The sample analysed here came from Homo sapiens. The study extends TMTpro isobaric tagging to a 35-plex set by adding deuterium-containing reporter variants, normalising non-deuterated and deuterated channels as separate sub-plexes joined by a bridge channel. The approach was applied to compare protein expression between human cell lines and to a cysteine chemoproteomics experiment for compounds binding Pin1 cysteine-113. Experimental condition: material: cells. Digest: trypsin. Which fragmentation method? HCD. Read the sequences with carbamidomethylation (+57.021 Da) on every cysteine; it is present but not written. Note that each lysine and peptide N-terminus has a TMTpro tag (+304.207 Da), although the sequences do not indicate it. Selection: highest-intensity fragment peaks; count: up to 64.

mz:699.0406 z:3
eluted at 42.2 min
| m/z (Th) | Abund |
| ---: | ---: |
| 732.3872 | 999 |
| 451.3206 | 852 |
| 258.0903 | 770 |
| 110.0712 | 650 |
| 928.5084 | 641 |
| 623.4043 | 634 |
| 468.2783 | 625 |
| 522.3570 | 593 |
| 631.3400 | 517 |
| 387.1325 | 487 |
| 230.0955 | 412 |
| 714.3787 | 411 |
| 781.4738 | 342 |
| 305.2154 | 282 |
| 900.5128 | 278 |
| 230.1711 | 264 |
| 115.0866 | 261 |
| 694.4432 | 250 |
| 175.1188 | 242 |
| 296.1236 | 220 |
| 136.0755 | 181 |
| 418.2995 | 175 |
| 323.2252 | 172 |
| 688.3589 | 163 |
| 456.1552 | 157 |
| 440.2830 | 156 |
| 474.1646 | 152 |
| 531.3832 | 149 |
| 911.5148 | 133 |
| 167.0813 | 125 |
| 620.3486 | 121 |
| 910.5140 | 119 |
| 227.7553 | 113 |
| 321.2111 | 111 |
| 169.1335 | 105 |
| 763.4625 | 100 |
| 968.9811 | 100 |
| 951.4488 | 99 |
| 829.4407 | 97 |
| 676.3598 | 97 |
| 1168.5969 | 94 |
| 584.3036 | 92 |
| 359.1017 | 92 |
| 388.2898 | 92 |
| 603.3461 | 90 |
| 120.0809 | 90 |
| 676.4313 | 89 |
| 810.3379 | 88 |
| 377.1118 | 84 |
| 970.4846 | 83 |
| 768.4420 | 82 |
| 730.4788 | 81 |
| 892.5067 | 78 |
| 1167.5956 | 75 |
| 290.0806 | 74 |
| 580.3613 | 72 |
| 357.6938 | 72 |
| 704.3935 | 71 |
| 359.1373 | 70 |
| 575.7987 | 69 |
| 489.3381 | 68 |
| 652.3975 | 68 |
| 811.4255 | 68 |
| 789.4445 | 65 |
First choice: YYTPVPCESATAK (0.99)
Modified residues: only the fixed ones; Chemical formula: C82[13C]14H149N17[15N]4O28S; Share of listed intensity explained: 70%; Backbone bonds with an ion: 11 of 12; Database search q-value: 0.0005; From protein: Signal transducer and activator of transcription 5B (STAT5B, P51692); Protein positions: 682-694; Taxon: Homo sapiens; Measured neutral mass: 2094.100 Da; Residues whose order the peaks leave open: P6-C7
Fragment assignments:
y1: 451.3206
y2: 522.3570
y3: 623.4043
y4: 694.4432
y5: 781.4738
y6: 910.5140
y8: 1167.5956
y8^2+: 584.3036
b1: 468.2783
b2: 631.3400
b3: 732.3872
b4: 829.4407
b5: 928.5084
y4-H2O: 676.4313
y5-H2O: 763.4625
y6-H2O: 892.5067
b3-H2O: 714.3787
b4-H2O: 811.4255
a1: 440.2830
a2: 603.3461
a3: 704.3935
a5: 900.5128
PC-CO internal: 230.0955
PC internal: 258.0903
CE internal: 290.0806
CES-H2O internal: 359.1017
CES internal: 377.1118
PCE internal: 387.1325
PCES internal: 474.1646
imm(Y): 136.0755
tag ion: 305.2154
y6 isotope: 911.5148
y8 isotope: 1168.5969